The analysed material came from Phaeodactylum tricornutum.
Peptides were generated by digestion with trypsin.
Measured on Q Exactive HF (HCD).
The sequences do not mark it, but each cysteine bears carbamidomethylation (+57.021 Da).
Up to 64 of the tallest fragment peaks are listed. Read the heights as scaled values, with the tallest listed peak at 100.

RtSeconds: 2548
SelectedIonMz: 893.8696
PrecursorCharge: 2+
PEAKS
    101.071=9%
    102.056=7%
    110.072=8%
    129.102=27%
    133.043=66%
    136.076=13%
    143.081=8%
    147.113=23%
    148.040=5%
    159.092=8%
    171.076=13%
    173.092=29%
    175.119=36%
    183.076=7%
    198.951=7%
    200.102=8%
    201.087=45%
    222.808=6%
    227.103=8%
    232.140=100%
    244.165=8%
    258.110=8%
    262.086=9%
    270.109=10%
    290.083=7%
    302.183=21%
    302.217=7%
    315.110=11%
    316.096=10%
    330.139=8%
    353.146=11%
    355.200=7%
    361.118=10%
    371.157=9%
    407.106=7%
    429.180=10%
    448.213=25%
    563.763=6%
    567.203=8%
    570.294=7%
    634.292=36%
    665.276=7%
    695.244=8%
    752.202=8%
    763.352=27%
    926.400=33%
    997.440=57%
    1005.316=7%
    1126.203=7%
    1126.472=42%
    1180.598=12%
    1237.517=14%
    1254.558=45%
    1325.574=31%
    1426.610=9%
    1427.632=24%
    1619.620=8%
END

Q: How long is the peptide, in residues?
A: The peptide is 15 residues long.

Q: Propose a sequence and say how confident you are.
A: {"AECTAQEAYEWTDGR": 0.99}

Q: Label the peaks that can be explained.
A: y2 (232.14); imm C(cam) (133.04); y8 (997.44); y10 (1254.56); b2 (201.09); y9 (1126.47); y5 (634.29); y1 (175.12); y7 (926.40); y11 (1325.57); a2 (173.09); y4 (448.21); y10-NH3 (1237.52); imm Y (136.08); b3 (361.12); int(CT) (262.09); imm Q (101.07); y12 (1426.61); imm W (159.09); int(QE) (258.11); int(AQ) (200.10); y3-NH3 (330.14); b2-H2O (183.08); imm E (102.06)